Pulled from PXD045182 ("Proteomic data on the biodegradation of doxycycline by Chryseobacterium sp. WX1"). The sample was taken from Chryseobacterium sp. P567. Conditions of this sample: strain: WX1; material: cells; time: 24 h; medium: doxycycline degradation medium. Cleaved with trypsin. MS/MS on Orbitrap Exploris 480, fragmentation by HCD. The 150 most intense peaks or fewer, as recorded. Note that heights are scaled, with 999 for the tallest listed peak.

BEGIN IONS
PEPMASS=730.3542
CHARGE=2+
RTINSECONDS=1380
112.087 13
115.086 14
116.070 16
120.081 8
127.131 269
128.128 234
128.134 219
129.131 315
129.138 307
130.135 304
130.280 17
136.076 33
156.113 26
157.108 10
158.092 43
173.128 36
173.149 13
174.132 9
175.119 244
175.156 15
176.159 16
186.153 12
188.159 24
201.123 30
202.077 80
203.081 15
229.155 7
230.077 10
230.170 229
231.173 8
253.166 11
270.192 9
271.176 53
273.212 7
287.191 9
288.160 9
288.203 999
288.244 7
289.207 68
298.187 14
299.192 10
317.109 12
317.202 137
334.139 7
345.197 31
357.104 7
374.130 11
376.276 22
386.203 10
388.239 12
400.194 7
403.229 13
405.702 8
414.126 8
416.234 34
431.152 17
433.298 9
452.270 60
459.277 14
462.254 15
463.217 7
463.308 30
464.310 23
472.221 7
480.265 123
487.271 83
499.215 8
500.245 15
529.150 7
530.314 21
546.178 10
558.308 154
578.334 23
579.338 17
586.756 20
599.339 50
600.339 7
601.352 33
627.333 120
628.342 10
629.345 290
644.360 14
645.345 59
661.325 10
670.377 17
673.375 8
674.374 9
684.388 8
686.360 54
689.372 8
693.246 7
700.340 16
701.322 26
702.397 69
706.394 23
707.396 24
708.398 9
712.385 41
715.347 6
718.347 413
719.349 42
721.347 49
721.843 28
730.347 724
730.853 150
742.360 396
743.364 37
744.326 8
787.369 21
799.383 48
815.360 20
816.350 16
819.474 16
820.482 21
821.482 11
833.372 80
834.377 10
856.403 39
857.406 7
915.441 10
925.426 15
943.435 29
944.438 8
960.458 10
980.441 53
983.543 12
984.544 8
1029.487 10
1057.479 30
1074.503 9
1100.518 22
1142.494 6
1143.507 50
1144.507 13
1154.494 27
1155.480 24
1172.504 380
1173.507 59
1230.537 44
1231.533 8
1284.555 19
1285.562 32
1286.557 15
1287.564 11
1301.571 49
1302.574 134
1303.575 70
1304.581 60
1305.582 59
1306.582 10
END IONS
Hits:
  [TMT6plex]-SYFN[Deamidated]GGSNDIR (firm, 99%)
Mods: a TMT 6/10/11-plex tag on the N-terminus and deamidation on N4; Calculated monoisotopic mass: 1458.6942 Da; Precursor mass error: -0.3 ppm; Intensity explained: 65%; Cleavages seen: 10 of 10; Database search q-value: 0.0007; Neutral mass: 1458.694 Da; Residues whose order the peaks leave open: none
Fragment assignments:
m/z 112.087: immonium R-17
m/z 120.081: immonium F
m/z 127.131: reporter
m/z 128.128: reporter
m/z 128.134: reporter
m/z 129.131: reporter
m/z 129.138: reporter
m/z 130.135: reporter
m/z 136.076: immonium Y
m/z 157.108: y1-18
m/z 158.092: y1-17
m/z 175.119: y1
m/z 230.077: int ND
m/z 230.170: cleaved tag
m/z 231.173: cleaved tag+i
m/z 270.192: y2-18
m/z 271.176: y2-17
m/z 288.203: y2
m/z 289.207: y2+i
m/z 317.109: int SND
m/z 317.202: b1
m/z 374.130: int GSND
m/z 386.203: y3-17
m/z 403.229: y3
m/z 452.270: a2
m/z 462.254: b2-18
m/z 480.265: b2
m/z 500.245: y4-17
m/z 599.339: a3
m/z 600.339: a3+i
m/z 627.333: b3
m/z 628.342: b3+i
m/z 661.325: y6
m/z 700.340: y7-18
m/z 701.322: y7-17
m/z 718.347: y7
m/z 719.349: y7+i
m/z 721.347: p-18(2+)
m/z 721.843: p-18(2+)+i
m/z 742.360: b4
m/z 743.364: b4+i
m/z 799.383: b5
m/z 815.360: y8-18
m/z 816.350: y8-17
m/z 833.372: y8
m/z 834.377: y8+i
m/z 856.403: b6
m/z 857.406: b6+i
m/z 915.441: a7
m/z 925.426: b7-18
m/z 943.435: b7
m/z 944.438: b7+i
m/z 980.441: y9
m/z 1029.487: a8
m/z 1057.479: b8
m/z 1143.507: y10
m/z 1144.507: a9
m/z 1154.494: b9-18
m/z 1155.480: b9-17
m/z 1172.504: b9
m/z 1173.507: b9+i